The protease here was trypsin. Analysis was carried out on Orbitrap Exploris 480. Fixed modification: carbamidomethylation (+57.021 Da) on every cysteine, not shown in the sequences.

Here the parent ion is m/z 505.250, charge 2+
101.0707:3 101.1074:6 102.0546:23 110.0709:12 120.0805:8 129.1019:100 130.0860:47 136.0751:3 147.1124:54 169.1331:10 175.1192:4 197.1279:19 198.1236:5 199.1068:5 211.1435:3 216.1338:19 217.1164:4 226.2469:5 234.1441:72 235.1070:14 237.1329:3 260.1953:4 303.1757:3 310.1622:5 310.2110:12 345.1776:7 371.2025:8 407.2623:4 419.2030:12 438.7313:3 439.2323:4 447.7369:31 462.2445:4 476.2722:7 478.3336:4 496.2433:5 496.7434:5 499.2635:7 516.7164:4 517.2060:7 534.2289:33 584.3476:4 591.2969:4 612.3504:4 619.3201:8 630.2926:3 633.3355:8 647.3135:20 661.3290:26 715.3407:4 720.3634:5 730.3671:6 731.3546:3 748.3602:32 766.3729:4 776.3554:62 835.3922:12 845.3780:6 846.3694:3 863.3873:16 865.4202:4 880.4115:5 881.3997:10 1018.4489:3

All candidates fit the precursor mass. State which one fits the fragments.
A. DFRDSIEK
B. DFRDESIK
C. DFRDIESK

The answer is C.

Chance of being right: 99%
Fragment annotation: 101.1074 is K immonium, 102.0546 is E immonium, 120.0805 is F immonium, 129.1019 is y1-H2O, 130.0860 is y1-NH3, 147.1124 is y1, 216.1338 is y2-H2O, 217.1164 is y2-NH3, 234.1441 is y2, 235.1070 is a2, 345.1776 is y3-H2O, 419.2030 is b3, 438.7313 is y7-H2O 2+, 447.7369 is y7 2+, 476.2722 is y4, 496.2433 is parent-H2O 2+, 496.7434 is parent-H2O 2+ iso1, 517.2060 is b4-NH3, 534.2289 is b4, 591.2969 is y5, 619.3201 is a5, 630.2926 is b5-NH3, 647.3135 is b5, 730.3671 is y6-NH3, 748.3602 is a6, 776.3554 is b6, 835.3922 is a7, 845.3780 is b7-H2O, 863.3873 is b7